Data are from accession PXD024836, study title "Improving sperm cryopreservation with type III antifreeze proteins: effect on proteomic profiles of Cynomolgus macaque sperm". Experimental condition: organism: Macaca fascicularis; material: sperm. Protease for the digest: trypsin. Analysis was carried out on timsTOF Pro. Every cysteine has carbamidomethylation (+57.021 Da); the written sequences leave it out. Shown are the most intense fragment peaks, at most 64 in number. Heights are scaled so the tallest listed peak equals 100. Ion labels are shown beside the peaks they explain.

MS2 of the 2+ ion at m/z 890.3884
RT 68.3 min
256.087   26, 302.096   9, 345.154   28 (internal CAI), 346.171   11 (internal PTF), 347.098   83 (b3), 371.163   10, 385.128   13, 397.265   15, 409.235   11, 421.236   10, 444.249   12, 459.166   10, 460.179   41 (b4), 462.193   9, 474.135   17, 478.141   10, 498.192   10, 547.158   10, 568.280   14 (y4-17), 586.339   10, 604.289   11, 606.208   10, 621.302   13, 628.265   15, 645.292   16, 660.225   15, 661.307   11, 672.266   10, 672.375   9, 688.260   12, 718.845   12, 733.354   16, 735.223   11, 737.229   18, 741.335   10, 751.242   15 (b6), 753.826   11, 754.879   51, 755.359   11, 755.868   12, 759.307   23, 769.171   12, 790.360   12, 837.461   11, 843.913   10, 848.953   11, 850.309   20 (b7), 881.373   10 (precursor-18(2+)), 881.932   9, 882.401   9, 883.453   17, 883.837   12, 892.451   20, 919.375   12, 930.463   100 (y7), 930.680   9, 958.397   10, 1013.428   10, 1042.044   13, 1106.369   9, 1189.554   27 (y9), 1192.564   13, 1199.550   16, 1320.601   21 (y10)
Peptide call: DCAIMCVPTFQFYK (high, 90%)
PTMs: only the fixed ones; Formula: C80H118N18O22S3; Calculated monoisotopic mass: 1778.7830 Da; Mass error: -11.7 ppm; Explained intensity: 35%; Cleavages seen: 5 of 13; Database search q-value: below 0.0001; Neutral mass: 1778.762 Da